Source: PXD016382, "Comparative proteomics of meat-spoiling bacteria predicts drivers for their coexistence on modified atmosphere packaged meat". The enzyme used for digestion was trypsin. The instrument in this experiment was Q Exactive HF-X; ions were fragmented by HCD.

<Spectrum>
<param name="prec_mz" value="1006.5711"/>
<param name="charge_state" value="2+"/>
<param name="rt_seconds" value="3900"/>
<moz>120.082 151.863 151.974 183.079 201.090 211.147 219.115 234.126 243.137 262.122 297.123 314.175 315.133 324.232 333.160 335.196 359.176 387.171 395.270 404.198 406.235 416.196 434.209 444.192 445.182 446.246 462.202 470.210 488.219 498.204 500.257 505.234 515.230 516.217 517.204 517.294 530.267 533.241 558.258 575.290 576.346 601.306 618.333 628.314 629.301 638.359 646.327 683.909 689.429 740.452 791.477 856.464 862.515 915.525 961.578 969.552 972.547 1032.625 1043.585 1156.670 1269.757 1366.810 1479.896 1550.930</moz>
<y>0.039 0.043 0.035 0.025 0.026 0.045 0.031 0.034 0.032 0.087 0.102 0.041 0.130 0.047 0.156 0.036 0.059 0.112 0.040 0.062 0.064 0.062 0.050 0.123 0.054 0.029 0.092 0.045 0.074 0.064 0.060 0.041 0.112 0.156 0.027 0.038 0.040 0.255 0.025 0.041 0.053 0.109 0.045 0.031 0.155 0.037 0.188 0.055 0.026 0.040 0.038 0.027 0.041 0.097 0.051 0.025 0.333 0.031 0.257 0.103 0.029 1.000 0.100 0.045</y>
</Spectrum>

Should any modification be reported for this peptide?
No, none.

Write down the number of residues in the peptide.
20 amino acid residues.

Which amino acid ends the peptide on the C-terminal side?
It is lysine (K).

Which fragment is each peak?
120.08: imm(F), 183.08: b2-H2O, 201.09: b2, 211.15: internal LP, 219.12: internal FA, 234.13: internal NF-CO, 243.14: internal EI, 262.12: internal NF, 297.12: b3-H2O, 314.18: internal EIA, 315.13: b3, 324.23: internal LPL, 333.16: internal ANF, 335.20: y3, 395.27: internal ALPL, 404.20: internal ANFA, 406.24: y4, 434.21: a4, 444.19: b4-H2O, 446.25: internal NFAL, 462.20: b4, 515.23: b5-H2O, 516.22: b5-NH3, 533.24: b5, 576.35: y6, 618.33: a6, 628.31: b6-H2O, 629.30: b6-NH3, 646.33: b6, 683.91: y14++, 689.43: y7, 740.45: y15++, 856.46: b8, 915.53: y9, 969.55: b9, 972.55: y10, 1043.59: y11, 1156.67: y12, 1269.76: y13, 1366.81: y14, 1479.90: y15, 1550.93: y16

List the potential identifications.
EANFALPLLAGPEIAVASTK (prob. 0.99)